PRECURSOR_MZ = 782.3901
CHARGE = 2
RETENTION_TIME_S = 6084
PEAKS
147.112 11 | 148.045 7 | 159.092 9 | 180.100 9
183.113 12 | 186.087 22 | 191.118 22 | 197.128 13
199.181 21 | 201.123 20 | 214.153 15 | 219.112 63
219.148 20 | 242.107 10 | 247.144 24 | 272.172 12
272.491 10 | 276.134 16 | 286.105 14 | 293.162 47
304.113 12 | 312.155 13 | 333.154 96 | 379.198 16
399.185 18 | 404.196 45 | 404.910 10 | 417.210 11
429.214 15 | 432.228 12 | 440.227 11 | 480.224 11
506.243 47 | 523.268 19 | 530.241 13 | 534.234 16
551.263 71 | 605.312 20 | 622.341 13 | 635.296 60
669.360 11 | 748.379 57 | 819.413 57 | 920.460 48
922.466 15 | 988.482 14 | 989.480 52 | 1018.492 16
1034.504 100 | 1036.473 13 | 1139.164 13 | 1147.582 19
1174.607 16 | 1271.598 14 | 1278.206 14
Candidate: LSESINTALSMANGR
Estimated probability: 0.50
Other candidates: LSESINTAISMANGR [0.50]
Leucine and isoleucine cannot be told apart here.
Neutral mass: 1562.766 Da
Explained peaks for the leading candidate: y10 = 1034.50, y6 = 635.30, y8 = 819.41, y7 = 748.38, y9 = 920.46, b2 = 201.12, b11 = 1147.58, b4-H2O = 399.19, internal SES-H2O = 286.11, b3-H2O = 312.16, b2-H2O = 183.11, internal SES = 304.11

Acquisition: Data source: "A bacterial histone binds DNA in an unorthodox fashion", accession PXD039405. Experimental condition: organism: Bdellovibrio bacteriovorus; material: cells; extract: whole cell extract; method: Q Exactive, HCD, 120 min gradient. Protease for the digest: trypsin. The fragments were produced by HCD.